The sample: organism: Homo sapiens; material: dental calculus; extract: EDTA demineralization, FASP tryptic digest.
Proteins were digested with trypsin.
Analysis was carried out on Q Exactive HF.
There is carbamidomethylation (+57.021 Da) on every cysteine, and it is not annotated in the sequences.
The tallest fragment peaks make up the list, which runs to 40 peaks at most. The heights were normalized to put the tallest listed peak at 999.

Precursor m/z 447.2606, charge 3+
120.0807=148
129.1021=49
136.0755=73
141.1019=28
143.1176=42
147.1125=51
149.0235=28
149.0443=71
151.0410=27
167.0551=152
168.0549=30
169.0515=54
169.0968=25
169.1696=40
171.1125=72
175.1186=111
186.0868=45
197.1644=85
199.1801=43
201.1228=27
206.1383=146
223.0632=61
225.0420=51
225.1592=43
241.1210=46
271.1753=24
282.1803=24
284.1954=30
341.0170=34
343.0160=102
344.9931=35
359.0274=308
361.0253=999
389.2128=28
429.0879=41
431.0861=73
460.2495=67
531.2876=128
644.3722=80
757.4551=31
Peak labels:
175.1186,y1
389.2128,y3
460.2495,y4
531.2876,y5
644.3722,y6
757.4551,y7
186.0868,b3
Suggested sequence: GGAVGAGLLLAAVDR, 90%
Modifications: none; Bonds covered: 7 of 14; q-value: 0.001; Residues the ladder does not order: G1-A3, V4-L8, V13-D14